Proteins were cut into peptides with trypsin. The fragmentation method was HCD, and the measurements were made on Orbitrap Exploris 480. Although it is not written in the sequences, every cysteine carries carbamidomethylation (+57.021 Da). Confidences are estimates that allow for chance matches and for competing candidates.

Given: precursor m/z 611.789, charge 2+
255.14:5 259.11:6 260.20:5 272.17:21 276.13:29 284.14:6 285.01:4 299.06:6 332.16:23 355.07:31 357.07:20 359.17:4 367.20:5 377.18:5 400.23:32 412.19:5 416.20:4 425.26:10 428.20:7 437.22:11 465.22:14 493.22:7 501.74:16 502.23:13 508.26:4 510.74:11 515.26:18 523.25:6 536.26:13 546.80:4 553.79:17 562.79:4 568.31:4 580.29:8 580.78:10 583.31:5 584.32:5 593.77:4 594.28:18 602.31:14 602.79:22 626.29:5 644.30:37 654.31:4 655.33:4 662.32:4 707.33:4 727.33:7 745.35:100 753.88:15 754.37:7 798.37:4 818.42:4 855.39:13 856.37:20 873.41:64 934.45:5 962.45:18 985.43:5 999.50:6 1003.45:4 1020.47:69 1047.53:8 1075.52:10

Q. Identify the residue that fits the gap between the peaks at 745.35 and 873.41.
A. The gap comes to 128.06. The residue that fits is glutamine (Q), residue mass 128.06.

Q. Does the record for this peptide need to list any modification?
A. No modifications to list.

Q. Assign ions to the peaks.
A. 272.17: y2; 400.23: y4; 515.26: y5; 644.30: y6; 745.35: y7; 873.41: y8; 1020.47: y9; 510.74: y9++; 255.14: y2-NH3; 626.29: y6-H2O; 727.33: y7-H2O; 855.39: y8-H2O; 856.37: y8-NH3; 428.20: y8-H2O++; 1003.45: y9-NH3; 501.74: y9-H2O++; 502.23: y9-NH3++; 332.16: b3-H2O; 276.13: int FQ; 359.17: int TFQ-H2O; 377.18: int TFQ

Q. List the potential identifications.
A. TTFQTEDGAPR
Posterior probability: 0.99

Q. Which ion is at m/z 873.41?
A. The signal at m/z 873.41 corresponds to y8, namely the last 8 residues (QTEDGAPR), charge 1+.

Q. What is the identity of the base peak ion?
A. For m/z 745.35, the assignment is y7: the last 7 residues (TEDGAPR), charge 1+.

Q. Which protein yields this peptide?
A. Non-ribosomal peptide synthetase/polyketide synthase (MXAN_3779, Q1D5W2), residues 10882 to 10892.